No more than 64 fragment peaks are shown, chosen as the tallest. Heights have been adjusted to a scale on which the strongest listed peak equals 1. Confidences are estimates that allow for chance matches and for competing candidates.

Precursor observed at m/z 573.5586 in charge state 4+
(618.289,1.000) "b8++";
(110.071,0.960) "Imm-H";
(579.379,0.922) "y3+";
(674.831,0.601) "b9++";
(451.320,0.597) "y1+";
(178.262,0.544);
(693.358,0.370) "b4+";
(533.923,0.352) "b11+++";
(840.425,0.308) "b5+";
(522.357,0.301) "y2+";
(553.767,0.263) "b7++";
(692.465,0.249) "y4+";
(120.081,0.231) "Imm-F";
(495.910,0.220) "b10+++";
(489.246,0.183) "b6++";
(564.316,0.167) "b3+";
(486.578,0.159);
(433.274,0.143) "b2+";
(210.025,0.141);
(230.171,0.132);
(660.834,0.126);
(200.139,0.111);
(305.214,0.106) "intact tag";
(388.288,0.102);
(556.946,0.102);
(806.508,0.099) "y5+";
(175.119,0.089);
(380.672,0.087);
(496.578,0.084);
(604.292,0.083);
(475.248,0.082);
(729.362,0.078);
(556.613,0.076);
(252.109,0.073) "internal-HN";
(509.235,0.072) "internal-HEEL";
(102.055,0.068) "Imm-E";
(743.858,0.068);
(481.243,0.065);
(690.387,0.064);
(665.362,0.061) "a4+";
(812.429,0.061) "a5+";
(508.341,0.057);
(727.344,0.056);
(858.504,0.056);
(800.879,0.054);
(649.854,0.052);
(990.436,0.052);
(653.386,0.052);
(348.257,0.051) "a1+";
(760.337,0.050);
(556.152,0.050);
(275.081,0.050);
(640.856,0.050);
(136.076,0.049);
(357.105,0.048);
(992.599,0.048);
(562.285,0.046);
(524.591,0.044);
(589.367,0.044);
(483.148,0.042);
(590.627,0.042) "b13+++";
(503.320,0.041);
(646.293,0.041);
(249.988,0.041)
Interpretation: [+304.2071]-AGMEFHEELHNLGAK[+304.2071] - 99%
Modifications: a TMTpro tag on the N-terminus and a TMTpro tag on K15
Formula: C89[13C]14H161N23[15N]4O29S
Share of listed intensity explained: 70%
Cleavages seen: 13 of 14
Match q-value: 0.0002
Organism: Mus musculus
Residues whose order the peaks leave open: A1-G2

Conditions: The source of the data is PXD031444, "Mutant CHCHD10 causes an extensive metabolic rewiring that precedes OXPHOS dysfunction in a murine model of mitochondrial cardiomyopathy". The origin of the sample is Mus musculus. Proteolysis: trypsin. The instrument in this experiment was Orbitrap Fusion Lumos; ions were fragmented by HCD.